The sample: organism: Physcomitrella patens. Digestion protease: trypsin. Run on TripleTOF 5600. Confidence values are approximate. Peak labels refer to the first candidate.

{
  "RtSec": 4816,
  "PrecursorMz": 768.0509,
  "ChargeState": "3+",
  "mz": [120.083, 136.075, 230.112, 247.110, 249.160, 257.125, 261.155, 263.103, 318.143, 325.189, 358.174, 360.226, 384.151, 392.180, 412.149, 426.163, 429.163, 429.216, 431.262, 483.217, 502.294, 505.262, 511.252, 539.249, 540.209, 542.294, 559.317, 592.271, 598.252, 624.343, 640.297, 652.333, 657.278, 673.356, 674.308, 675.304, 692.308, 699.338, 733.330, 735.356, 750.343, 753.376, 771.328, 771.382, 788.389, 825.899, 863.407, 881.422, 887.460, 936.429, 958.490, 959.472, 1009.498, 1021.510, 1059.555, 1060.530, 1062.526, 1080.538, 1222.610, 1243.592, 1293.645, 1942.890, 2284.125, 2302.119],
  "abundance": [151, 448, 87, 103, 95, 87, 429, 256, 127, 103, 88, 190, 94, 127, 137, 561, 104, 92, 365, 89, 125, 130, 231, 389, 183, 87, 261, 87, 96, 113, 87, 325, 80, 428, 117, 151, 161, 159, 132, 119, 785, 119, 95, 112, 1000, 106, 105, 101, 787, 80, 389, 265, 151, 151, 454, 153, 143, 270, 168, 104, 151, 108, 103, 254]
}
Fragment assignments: 261.16: y2 +NK, 360.23: y3 +V, 431.26: y4 +A, 502.29: y5 +A, 559.32: y6 +G, 673.36: y7 +N, 788.39: y8 +D, 887.46: y9 +V, 958.49: y10 +A, 1059.56: y11 +T, 1222.61: y12 +Y, 1293.65: y13 +A, 825.90: y16++ +TQQ, 263.10: b2 +FD, 426.16: b3 +Y, 539.25: b4 +I, 652.33: b5 +L, 753.38: b6 +T, 1009.50: b8 +QQ, 1080.54: b9 +A, 1243.59: b10 +Y, 1942.89: b18, 542.29: y6-NH3, 1062.53: b9-H2O, 511.25: a4, 2302.12: precursor, 230.11: int(TQ), 257.13: int(QQ), 358.17: int(TQQ), 392.18: int(DYI), 505.26: int(DYIL), 120.08: immonium F, 136.08: immonium Y
Rank 1: FDYILTQQAYTAVDNGAAVNK (0.99)
PTMs: none
Molecular formula: C103H156N26O34
Precursor mass error: +1.4 ppm
Cleavages seen: 17 of 20
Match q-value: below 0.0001
Measured neutral mass: 2301.131 Da